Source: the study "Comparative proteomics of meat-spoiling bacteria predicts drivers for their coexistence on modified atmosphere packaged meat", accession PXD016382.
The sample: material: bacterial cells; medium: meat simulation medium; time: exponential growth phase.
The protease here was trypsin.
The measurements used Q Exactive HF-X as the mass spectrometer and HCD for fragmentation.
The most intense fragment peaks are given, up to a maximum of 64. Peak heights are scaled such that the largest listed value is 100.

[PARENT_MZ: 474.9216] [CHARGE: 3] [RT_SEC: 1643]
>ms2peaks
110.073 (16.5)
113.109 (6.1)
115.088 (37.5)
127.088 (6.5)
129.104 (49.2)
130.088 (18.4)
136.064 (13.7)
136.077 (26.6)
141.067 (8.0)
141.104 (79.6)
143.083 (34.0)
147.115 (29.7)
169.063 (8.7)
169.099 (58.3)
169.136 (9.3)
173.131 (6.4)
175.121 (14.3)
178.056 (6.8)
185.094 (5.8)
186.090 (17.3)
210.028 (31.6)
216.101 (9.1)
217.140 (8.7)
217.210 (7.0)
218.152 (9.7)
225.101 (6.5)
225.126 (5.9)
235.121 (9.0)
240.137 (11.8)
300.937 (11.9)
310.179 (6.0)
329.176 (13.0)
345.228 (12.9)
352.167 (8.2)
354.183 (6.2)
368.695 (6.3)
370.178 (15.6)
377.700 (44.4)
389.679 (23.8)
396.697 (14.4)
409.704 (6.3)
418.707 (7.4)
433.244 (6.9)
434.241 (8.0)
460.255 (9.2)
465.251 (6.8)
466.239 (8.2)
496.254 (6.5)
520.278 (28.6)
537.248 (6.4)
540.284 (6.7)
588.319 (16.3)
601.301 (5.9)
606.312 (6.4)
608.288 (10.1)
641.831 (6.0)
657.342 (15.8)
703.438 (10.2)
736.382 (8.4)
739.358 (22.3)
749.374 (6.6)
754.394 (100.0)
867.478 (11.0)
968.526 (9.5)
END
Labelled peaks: y1+ 147.115, y2+ 218.152, y5+ 433.244, y6+ 520.278, y7+ 657.342, y7++ 329.176, y8+ 754.394, y8++ 377.700, y9+ 867.478, y9++ 434.241, y10+ 968.526, b2+ 169.099, b3+ 240.137, b4+ 354.183, y1-H2O+ 129.104, y1-NH3+ 130.088, y8-H2O+ 736.382, y8-H2O++ 368.695, a2+ 141.104, internal AA-CO 115.088, internal AA 143.083, internal AN 186.090, internal NT 216.101, internal HS 225.101, internal PH 235.121, internal PHSSGA 537.248, immonium H 110.073
Match: [+26.0157]-AAANTTLPHSSGAAK
How sure: fairly confident
Modifications: an acetaldehyde adduct on the N-terminus
Intensity explained: 62%
Backbone bonds with an ion: 11 of 14
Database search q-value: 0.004
Residues the ladder does not order: A1-A2, S11-A13